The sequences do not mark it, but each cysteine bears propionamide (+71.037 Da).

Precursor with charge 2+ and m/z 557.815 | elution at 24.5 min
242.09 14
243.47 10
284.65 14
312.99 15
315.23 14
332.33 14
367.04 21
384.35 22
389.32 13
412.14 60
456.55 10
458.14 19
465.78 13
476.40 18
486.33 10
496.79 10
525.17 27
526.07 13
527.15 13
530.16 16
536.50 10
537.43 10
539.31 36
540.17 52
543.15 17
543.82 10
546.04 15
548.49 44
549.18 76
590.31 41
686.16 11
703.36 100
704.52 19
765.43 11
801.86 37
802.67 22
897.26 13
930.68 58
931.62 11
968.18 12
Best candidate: ALGAVINSGNAK [99%]
Mods: none
Chemical formula: C47H83N15O16
Share of listed intensity explained: 57%
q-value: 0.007
Protein match: Glu/Leu/Phe/Val dehydrogenase (CPZ25_019405, A0A4P9CF56)
Position in protein: 235-246
Peptide ends: one end was not made by the enzyme
Order taken from the database: A1-L2, N10-K12
Labelled peaks:
y3 332.33
y4 389.32
y5 476.40
y6 590.31
y7 703.36
y10 930.68
y10(2+) 465.78
b3 242.09
b4 312.99
b5 412.14
b6 525.17
y3-17 315.23
b9-18 765.43
a5 384.35
p-18(2+) 549.18
b6 isotope 526.07
y7 isotope 704.52
y10 isotope 931.62

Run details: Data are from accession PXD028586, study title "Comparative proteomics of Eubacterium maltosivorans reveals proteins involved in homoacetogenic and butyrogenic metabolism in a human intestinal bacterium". Organism(s): Eubacterium maltosivorans. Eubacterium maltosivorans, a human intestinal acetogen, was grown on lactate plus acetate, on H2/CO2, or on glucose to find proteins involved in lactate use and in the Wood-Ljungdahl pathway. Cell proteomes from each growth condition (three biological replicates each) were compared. Conditions of this sample: material: cells; time: late exponential phase. Digestion enzyme: trypsin. MS2 spectra: CID, acquired on LTQ Orbitrap. Fragment m/z values are accurate only to about 0.5.